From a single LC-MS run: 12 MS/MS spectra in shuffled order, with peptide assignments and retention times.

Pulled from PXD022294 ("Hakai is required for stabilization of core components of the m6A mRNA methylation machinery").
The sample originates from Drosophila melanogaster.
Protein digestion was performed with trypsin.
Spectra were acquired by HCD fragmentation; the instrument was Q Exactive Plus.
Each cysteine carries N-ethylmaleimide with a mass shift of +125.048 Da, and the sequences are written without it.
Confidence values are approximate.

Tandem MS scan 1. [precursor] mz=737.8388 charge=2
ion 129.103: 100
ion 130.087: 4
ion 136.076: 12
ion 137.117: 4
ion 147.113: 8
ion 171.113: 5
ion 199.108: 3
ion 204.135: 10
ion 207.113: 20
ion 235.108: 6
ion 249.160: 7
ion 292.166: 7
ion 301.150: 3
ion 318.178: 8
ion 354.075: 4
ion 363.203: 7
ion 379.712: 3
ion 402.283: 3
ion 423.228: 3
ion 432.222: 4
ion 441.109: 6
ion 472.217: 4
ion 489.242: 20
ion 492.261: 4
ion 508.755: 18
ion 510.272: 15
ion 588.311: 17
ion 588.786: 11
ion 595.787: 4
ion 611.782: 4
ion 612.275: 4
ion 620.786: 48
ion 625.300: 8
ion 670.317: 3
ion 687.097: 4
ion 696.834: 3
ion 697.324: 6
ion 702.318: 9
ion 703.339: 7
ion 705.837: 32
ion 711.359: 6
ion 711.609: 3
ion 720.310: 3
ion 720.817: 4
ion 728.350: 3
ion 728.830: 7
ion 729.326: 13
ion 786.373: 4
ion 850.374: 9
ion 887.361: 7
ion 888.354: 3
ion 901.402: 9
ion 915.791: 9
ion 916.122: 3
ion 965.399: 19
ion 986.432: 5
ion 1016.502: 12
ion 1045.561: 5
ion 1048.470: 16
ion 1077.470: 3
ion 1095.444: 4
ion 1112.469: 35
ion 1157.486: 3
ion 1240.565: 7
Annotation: y1 +K at 147.113; y2 +G at 204.135; y3 +N at 318.178; y4 +N at 432.222; y5 +G at 489.242; y6 +V at 588.311; y7 +D at 703.339; y8 +M(+15.99) at 850.374; y9 +D at 965.399; y10 +F at 1112.469; y11 +K at 1240.565; y11 2+ at 620.786; y12 2+ +Y at 702.318; b2 +AY at 235.108; b3 +K at 363.203; b4 +F at 510.272; b5 +D at 625.300; b7 +M(+15.99)D at 887.361; b8 +V at 986.432; b10 +GN at 1157.486; y1-H2O at 129.103; y1-NH3 at 130.087; y3-NH3 at 301.150; y5-NH3 at 472.217; y8-CH4SO at 786.373; y9-CH4SO at 901.402; y10-CH4SO at 1048.470; y10-NH3 at 1095.444; y11-CH4SO 2+ at 588.786; y11-H2O 2+ at 611.782; y11-NH3 2+ at 612.275; y12-CH4SO 2+ at 670.317; b4-H2O at 492.261; a2 at 207.113; parent-CH4SO 2+ at 705.837; parent-H2O 2+ at 728.830; parent-NH3 2+ at 729.326; YK internal at 292.166; imm Y at 136.076
Rank 1: AYKFDM(+15.99)DVGNNGK
P(correct): 0.99
Other contenders: -
Recorded at 39.0 min

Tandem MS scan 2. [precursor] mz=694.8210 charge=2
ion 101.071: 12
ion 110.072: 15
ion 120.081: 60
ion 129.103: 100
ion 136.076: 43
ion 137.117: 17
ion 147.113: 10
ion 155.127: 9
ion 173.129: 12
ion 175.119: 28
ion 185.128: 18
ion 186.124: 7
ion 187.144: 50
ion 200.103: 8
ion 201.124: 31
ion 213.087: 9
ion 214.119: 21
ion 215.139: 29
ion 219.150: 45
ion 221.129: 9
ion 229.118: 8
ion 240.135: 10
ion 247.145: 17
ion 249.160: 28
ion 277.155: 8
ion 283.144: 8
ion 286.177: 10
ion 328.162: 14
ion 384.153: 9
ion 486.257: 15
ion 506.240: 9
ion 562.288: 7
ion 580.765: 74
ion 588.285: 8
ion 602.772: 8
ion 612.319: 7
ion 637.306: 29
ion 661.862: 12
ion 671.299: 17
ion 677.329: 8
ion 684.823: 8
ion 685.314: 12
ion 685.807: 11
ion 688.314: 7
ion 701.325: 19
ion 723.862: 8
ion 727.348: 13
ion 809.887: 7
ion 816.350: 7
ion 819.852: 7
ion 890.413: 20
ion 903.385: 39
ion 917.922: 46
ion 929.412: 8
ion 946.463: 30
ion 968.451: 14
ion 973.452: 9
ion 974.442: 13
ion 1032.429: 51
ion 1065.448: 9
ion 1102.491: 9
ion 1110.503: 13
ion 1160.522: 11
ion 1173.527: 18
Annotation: y1 +R at 175.119; y5 at 701.325; y6 +D at 816.350; y7 +S at 903.385; y8 +E at 1032.429; y9 +K at 1160.522; y9 2+ at 580.765; y10 2+ +I at 637.306; b2 +DI at 229.118; b4 +KE at 486.257; b6 +SD at 688.314; a2 at 201.124; imm F at 120.081; imm Y at 136.076
Rank 1: DIKESDYFTDR
P(correct): 0.99
Other contenders: -
Recorded at 61.1 min

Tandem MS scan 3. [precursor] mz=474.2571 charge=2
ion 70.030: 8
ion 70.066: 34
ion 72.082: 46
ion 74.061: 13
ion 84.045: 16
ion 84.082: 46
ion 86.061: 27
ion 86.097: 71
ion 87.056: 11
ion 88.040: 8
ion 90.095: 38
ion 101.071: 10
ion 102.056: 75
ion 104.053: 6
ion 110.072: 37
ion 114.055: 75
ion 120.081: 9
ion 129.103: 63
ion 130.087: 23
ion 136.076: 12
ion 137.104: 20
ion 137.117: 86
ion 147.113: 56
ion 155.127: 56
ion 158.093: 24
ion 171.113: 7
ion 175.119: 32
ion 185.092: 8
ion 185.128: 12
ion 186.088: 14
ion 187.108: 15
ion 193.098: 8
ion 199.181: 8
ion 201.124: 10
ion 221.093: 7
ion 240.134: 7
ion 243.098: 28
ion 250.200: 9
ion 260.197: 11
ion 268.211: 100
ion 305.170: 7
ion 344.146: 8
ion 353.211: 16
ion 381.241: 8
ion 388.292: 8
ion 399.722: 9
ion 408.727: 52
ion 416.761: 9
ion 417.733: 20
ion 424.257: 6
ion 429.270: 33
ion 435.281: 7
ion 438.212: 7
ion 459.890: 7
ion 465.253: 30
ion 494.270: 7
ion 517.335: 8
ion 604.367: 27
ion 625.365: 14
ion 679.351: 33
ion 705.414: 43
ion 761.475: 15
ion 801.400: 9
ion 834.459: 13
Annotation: y1 +K at 147.113; y2 +I at 260.197; y3 +K at 388.292; y4 +E at 517.335; y5 +S at 604.367; y6 +T at 705.414; y6 2+ at 353.211; y7 +E at 834.459; y7 2+ at 417.733; b1 +(+42.01)-A at 114.055; b2 +E at 243.098; b3 +T at 344.146; b7 at 801.400; y1-H2O at 129.103; y1-NH3 at 130.087; y7-H2O 2+ at 408.727; a1 at 86.061; parent-H2O 2+ at 465.253; imm T at 74.061; imm E-H2O at 84.045; imm K-NH3 at 84.082; imm L/I at 86.097; imm E at 102.056
Rank 1: (+42.01)-AETSEKIK
P(correct): 0.99
Other contenders: -
Recorded at 21.6 min

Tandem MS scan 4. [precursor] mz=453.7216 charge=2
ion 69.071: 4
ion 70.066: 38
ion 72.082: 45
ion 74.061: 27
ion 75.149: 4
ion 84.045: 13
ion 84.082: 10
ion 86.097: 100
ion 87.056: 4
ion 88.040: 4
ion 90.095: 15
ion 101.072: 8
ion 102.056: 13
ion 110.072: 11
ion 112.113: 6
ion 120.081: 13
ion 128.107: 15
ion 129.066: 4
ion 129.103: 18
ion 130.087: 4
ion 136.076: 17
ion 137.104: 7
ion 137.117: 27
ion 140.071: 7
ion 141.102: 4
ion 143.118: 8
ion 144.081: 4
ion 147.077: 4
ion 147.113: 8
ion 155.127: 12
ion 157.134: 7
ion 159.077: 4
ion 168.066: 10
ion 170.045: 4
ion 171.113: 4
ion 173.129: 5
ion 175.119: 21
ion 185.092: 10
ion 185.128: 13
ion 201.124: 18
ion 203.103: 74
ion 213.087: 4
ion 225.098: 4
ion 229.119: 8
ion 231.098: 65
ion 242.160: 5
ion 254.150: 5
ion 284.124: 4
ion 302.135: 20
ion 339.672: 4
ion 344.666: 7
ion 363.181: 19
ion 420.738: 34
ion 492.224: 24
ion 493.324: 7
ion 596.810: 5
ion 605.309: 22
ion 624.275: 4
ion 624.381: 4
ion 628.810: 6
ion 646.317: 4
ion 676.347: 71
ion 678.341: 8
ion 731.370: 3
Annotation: y1 +R at 175.119; y3 +GM at 363.181; y4 +E at 492.224; y5 +L at 605.309; y6 +A at 676.347; b2 +TE at 231.098; b3 +A at 302.135; b2-H2O at 213.087; b3-H2O at 284.124; a1 at 74.061; a2 at 203.103; AL-CO internal at 157.134; AL internal at 185.128; imm E-H2O at 84.045; imm L/I at 86.097; imm E at 102.056
Rank 1: TEALEGMR
P(correct): 0.99
Other contenders: -
Recorded at 35.3 min

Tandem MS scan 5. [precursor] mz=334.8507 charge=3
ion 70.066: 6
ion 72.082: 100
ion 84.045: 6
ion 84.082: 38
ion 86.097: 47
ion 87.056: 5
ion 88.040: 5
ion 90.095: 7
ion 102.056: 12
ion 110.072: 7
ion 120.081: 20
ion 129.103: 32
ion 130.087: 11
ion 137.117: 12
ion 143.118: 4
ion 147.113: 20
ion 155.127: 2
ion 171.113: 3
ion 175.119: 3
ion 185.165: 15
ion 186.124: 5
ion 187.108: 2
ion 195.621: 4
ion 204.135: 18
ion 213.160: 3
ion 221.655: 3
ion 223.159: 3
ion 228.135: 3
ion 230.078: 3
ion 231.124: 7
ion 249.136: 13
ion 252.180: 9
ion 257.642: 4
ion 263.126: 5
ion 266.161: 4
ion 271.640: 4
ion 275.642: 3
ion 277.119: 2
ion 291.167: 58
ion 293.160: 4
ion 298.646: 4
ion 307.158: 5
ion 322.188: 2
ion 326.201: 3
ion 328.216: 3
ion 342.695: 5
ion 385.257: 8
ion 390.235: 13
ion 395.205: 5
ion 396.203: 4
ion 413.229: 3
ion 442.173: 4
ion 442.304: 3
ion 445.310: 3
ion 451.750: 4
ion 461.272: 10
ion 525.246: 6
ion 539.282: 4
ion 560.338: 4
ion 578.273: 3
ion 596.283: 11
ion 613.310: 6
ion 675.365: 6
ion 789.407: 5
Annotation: y1 +K at 147.113; y2 +G at 204.135; y3 +S at 291.167; y4 +V at 390.235; y4 2+ at 195.621; y5 +A at 461.272; b2 +KH at 266.161; b3 +F at 413.229; b4 2+ +E at 271.640; b5 +A at 613.310; b5 2+ at 307.158; y1-H2O at 129.103; y1-NH3 at 130.087; y2-H2O at 186.124; y2-NH3 at 187.108; b2-NH3 at 249.136; b3-NH3 at 396.203; b4-NH3 at 525.246; b4-NH3 2+ at 263.126; b5-NH3 at 596.283; b5-NH3 2+ at 298.646; AV-CO internal at 143.118; AV internal at 171.113; FE internal at 277.119; imm V at 72.082; imm E-H2O at 84.045; imm K-NH3 at 84.082; imm E at 102.056; imm H at 110.072; imm F at 120.081
Rank 1: KHFEAVSGK
P(correct): 0.99
Other contenders: -
Recorded at 10.4 min

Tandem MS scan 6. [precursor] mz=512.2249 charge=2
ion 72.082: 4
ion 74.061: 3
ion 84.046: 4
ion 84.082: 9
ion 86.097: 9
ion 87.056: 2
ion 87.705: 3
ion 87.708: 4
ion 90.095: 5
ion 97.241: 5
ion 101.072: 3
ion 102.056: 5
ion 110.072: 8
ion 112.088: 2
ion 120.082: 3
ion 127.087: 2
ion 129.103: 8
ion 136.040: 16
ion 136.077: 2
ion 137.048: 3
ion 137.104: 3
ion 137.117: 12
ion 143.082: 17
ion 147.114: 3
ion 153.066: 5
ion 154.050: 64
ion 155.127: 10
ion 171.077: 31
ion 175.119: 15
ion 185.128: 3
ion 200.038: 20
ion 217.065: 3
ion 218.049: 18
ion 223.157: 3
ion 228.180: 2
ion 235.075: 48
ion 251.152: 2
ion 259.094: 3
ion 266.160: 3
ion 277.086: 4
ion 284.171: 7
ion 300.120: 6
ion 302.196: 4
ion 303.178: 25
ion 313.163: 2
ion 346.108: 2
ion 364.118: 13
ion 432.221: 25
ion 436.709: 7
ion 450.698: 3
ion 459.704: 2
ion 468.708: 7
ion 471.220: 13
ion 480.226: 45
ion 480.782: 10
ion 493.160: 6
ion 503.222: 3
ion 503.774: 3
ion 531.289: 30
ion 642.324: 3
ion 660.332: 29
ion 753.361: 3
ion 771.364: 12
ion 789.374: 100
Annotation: y1 +R at 175.119; y2 +Q at 303.178; y3 +E at 432.221; y4 +V at 531.289; y5 +E at 660.332; y6 +E at 789.374; y7 2+ +M(+15.99) at 468.708; b2 +SM(+15.99) at 235.075; b3 +E at 364.118; b4 +E at 493.160; y5-H2O at 642.324; y6-H2O at 771.364; y7-CH4SO 2+ at 436.709; y7-H2O 2+ at 459.704; b2-CH4SO at 171.077; b2-H2O at 217.065; b3-CH4SO at 300.120; b3-H2O at 346.108; parent-CH4SO 2+ at 480.226; parent-H2O 2+ at 503.222; EE internal at 259.094; M(+15.99)E internal at 277.086; imm V at 72.082; imm E-H2O at 84.046; imm Q at 101.072; imm E at 102.056; imm R-NH3 at 112.088
Rank 1: SM(+15.99)EEVEQR
P(correct): 0.99
Other contenders: -
Recorded at 12.8 min

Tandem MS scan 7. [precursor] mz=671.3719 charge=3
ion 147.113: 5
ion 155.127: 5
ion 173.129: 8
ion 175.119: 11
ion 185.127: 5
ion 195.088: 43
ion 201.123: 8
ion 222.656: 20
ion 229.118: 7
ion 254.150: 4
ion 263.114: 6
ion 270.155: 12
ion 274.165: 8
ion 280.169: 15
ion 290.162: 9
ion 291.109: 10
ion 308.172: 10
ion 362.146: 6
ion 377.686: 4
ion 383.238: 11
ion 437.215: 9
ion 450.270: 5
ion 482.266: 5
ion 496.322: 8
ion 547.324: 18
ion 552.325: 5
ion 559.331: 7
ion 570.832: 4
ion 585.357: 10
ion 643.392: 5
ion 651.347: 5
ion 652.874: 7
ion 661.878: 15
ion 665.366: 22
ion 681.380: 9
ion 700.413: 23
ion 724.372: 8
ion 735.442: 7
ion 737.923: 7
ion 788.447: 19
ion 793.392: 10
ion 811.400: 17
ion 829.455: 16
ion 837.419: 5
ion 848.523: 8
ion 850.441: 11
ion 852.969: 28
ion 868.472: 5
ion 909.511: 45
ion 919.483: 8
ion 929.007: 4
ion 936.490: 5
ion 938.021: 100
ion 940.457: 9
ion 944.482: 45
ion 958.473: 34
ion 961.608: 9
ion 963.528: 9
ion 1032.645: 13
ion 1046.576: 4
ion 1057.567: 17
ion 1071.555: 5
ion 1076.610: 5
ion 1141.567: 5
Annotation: y1 +R at 175.119; y3 2+ +IR at 222.656; y4 +D at 559.331; y4 2+ at 280.169; y6 +YD at 837.419; y7 +V at 936.490; y11 2+ at 681.380; y12 2+ +L at 737.923; y13 2+ +T at 788.447; y14 2+ +E at 852.969; y15 2+ +L at 909.511; y16 2+ +G at 938.021; b2 +HG at 195.088; b3 +L at 308.172; b4 +E at 437.215; b6 +TL at 651.347; b8 +AQ at 850.441; b9 +L at 963.528; b9 2+ at 482.266; b10 +I at 1076.610; y16-H2O 2+ at 929.007; b3-H2O at 290.162; parent-H2O 3+ at 665.366; LA internal at 185.127; DI-CO internal at 201.123; DI internal at 229.118
Rank 1: HGLETLAQLIVYDDIRR
P(correct): 0.99
Other contenders: -
Recorded at 131.4 min

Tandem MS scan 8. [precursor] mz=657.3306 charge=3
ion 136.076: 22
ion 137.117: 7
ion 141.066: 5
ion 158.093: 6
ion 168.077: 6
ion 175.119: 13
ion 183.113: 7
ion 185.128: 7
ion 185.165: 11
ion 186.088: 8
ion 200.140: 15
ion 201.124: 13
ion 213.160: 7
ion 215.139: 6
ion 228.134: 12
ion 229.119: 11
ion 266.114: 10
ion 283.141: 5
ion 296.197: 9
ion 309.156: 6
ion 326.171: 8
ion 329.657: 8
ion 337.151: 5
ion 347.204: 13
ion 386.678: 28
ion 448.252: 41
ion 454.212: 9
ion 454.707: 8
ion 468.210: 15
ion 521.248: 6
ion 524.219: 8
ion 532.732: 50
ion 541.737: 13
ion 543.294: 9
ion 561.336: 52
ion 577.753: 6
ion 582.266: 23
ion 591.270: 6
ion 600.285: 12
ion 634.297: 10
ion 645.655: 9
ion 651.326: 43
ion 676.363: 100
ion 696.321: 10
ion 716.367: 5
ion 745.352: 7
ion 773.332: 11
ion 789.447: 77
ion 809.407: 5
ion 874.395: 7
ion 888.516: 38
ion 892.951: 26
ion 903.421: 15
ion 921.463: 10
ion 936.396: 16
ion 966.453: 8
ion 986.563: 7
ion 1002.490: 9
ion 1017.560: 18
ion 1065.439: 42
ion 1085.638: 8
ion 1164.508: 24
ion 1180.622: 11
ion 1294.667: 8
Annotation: y1 +R at 175.119; y3 +TA at 347.204; y4 +T at 448.252; y5 +L at 561.336; y6 +D at 676.363; y7 +L at 789.447; y8 +V at 888.516; y9 +E at 1017.560; y10 +Y at 1180.622; y11 +N at 1294.667; y12 2+ +H at 716.367; y16 2+ at 892.951; y17 2+ +G at 921.463; b2 +QG at 186.088; b3 +P at 283.141; b10 2+ at 541.737; b11 2+ +V at 591.270; b2-H2O at 168.077; b3-NH3 at 266.114; b4-NH3 at 337.151; b6-H2O at 521.248; b7-H2O 2+ at 329.657; b8-NH3 at 773.332; b8-H2O 2+ at 386.678; b9-NH3 at 936.396; b9-H2O 2+ at 468.210; b10-NH3 at 1065.439; b10-H2O 2+ at 532.732; b11-NH3 at 1164.508; b11-H2O 2+ at 582.266; b13-H2O 2+ at 696.321; a2 at 158.093; parent-H2O 3+ at 651.326; VL-CO internal at 185.165; EV-CO internal at 201.124; VL internal at 213.160; LT internal at 215.139; EV internal at 229.119; imm Y at 136.076
Rank 1: QGPANAHNYEVLDLTTAR
P(correct): 0.99
Other contenders: -
Recorded at 80.9 min

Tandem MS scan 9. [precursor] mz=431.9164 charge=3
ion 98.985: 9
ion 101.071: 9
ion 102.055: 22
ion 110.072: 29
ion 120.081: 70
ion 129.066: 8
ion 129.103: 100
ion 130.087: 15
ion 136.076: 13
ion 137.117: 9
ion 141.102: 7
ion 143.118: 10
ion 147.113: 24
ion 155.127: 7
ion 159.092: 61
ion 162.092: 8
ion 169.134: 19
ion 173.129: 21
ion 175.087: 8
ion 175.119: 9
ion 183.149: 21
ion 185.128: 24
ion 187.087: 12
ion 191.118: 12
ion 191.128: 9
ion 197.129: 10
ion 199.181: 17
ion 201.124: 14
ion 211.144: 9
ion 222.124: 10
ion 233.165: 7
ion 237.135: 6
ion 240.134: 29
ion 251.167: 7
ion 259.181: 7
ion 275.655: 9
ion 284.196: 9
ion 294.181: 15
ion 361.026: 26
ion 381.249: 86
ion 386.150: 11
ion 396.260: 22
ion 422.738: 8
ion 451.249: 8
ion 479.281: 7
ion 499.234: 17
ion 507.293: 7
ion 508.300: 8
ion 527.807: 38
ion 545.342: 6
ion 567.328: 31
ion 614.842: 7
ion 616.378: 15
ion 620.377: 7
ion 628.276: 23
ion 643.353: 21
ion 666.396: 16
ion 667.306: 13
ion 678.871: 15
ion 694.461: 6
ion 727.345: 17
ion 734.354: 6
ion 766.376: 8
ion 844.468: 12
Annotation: y1 +K at 147.113; y2 +F at 294.181; y3 2+ +V at 197.129; y4 +N at 507.293; y5 +L at 620.377; y7 +SH at 844.468; y7 2+ at 422.738; y8 2+ +L at 479.281; y9 2+ +P at 527.807; b2 +(-17.03)-QK at 240.134; b8 2+ at 451.249; y1-H2O at 129.103; y1-NH3 at 130.087; b2-H2O at 222.124; imm Q at 101.071; imm H at 110.072; imm F at 120.081
Rank 1: (-17.03)-QKPLSHLNVFK
P(correct): 0.99
Other contenders: -
Recorded at 75.3 min

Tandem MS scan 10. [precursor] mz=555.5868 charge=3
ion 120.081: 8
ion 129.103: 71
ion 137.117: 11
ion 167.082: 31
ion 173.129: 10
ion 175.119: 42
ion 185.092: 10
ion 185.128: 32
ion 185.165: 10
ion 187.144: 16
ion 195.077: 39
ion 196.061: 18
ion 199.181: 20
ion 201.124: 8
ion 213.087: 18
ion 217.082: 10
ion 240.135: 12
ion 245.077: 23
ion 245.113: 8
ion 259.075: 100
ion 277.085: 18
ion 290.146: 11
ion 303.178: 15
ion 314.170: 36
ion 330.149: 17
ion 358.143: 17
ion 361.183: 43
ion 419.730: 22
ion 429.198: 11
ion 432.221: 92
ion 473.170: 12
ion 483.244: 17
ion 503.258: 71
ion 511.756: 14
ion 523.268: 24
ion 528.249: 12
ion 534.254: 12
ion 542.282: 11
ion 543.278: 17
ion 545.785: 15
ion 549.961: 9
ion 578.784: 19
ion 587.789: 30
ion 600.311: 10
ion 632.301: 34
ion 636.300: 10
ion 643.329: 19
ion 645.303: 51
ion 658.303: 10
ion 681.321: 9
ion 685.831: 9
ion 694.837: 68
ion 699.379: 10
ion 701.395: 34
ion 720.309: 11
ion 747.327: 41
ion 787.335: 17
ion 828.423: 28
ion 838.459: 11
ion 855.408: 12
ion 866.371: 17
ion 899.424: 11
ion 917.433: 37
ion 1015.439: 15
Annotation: y1 +R at 175.119; y2 +D at 290.146; y3 +A at 361.183; y4 +A at 432.221; y5 +A at 503.258; y6 +E at 632.301; y7 +D at 747.327; y9 +GL at 917.433; y10 2+ +K at 523.268; y11 2+ +E at 587.789; y12 2+ +D at 645.303; y13 2+ +V at 694.837; b2 +EM(+15.99) at 277.085; y9-H2O at 899.424; y11-H2O 2+ at 578.784; y12-H2O 2+ at 636.300; y13-H2O 2+ at 685.831; b2-CH4SO at 213.087; b2-H2O at 259.075; b3-H2O at 358.143; b4-H2O at 473.170; b7-H2O at 787.335; b9-H2O at 1015.439; parent-CH4SO 3+ at 534.254; DE-CO internal at 217.082; DE internal at 245.077; LDEA internal at 429.198
Rank 1: EM(+15.99)VDEKGLDEAAADR
P(correct): 0.99
Other contenders: -
Recorded at 45.7 min

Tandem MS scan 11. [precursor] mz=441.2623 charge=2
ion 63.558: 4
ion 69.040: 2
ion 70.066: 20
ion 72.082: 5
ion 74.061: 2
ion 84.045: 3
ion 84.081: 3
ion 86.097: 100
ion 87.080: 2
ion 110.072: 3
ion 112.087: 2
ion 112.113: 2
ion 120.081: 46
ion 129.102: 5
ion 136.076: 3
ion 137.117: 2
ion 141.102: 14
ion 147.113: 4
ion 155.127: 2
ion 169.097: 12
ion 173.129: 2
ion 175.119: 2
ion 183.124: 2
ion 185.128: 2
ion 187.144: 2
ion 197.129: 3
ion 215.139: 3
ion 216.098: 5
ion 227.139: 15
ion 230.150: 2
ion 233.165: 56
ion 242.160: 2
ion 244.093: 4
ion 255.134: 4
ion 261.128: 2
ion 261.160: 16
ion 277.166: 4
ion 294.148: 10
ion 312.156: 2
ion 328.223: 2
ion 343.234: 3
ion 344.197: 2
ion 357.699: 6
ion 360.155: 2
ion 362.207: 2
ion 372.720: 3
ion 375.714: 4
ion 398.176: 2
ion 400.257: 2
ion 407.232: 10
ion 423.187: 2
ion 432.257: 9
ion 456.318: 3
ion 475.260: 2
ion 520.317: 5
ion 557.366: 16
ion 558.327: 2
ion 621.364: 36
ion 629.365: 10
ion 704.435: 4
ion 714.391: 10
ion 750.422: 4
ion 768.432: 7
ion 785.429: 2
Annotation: y1 +K at 147.113; y2 +M(+15.99) at 294.148; y3 +L at 407.232; y4 +L at 520.317; y5 +T at 621.364; y6 +F at 768.432; b2 +LF at 261.160; b3 +T at 362.207; y1-H2O at 129.102; y2-CH4SO at 230.150; y3-CH4SO at 343.234; y4-CH4SO at 456.318; y5-CH4SO at 557.366; y6-CH4SO at 704.435; y6-H2O at 750.422; y6-H2O 2+ at 375.714; b3-H2O at 344.197; a2 at 233.165; parent-H2O 2+ at 432.257; TL-CO internal at 187.144; TL-H2O internal at 197.129; TL internal at 215.139; LM(+15.99) internal at 261.128; TLL internal at 328.223; TLLM(+15.99) internal at 475.260; imm T at 74.061; imm K-NH3 at 84.081; imm L/I at 86.097; imm F at 120.081
Rank 1: LFTLLM(+15.99)K
P(correct): 0.99
Other contenders: -
Recorded at 89.6 min

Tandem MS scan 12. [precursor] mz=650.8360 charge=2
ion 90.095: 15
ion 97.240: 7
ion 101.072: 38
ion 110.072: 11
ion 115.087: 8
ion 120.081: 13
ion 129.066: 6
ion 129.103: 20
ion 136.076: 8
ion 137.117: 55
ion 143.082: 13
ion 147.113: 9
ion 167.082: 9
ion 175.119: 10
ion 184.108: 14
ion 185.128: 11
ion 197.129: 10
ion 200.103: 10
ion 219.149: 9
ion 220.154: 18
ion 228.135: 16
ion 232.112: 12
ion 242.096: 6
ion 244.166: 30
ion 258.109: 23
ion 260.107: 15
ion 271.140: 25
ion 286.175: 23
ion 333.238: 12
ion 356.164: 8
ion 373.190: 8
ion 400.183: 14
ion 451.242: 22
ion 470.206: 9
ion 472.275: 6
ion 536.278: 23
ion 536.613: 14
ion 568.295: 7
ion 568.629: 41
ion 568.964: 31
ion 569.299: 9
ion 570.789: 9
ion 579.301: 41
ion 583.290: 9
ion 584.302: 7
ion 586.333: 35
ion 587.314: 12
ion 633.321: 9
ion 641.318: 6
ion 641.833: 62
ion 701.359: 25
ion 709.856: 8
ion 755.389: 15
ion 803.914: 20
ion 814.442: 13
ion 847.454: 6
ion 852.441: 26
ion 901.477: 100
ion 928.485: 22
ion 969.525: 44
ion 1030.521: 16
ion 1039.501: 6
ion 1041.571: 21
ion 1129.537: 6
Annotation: y1 +K at 147.113; y2 +P at 244.166; y5 +SQQ at 587.314; y6 +N at 701.359; y7 +L at 814.442; y8 +N at 928.485; y9 +L at 1041.571; b2 +QM at 260.107; b3 +L at 373.190; y1-H2O at 129.103; y5-H2O at 569.299; b2-H2O at 242.096; b3-NH3 at 356.164; b4-NH3 at 470.206; b5-NH3 at 583.290; b9-H2O at 1039.501; a1 at 101.072; a2 at 232.112; parent-H2O 2+ at 641.833
Rank 1: QMLNLNSQQPK
P(correct): 0.90
Other contenders: -
Recorded at 53.1 min